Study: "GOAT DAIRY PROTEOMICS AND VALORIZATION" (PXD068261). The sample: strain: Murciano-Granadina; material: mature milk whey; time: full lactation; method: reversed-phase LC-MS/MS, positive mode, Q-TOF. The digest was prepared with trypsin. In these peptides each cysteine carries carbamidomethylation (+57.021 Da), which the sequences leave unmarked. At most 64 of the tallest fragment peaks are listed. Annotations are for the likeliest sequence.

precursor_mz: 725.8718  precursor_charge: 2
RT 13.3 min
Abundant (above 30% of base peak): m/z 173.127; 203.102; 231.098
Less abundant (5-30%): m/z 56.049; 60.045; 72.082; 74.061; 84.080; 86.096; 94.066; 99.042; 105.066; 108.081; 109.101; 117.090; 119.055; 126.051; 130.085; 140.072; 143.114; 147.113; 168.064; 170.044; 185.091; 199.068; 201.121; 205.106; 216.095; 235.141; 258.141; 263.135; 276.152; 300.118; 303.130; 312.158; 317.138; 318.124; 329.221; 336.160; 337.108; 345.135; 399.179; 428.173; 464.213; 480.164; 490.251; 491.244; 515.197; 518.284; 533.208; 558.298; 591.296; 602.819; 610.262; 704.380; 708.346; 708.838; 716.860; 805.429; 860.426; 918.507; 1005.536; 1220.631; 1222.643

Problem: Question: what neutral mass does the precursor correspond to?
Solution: Multiplying (m/z − 1.00728) by 2 gives a neutral mass of 1449.729 Da.

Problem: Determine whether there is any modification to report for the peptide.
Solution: None.

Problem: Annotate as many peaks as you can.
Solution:
147.11 y1+
276.15 y2+
490.25 y4+
591.30 y5+
704.38 y6+
805.43 y7+
918.51 y8+
1005.54 y9+
1220.63 y11+
231.10 b2+
318.12 b3+
860.43 b8+
130.09 y1-NH3+
258.14 y2-H2O+
558.30 y10-H2O++
300.12 b3-H2O+
428.17 b4-H2O+
74.06 a1+
203.10 a2+
716.86 parent-H2O++
173.13 internal SL-CO
201.12 internal SL
216.10 internal SQ
303.13 internal SQS
60.05 immonium S
72.08 immonium V
84.08 immonium K-NH3
86.10 immonium L/I

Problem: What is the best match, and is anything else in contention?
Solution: TESQSLTLTDVEK [99%]

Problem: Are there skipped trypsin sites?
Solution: No missed cleavages.

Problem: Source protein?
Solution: Beta-casein (CSN2, P33048), residues 135 to 147 (shared; other genes: 12).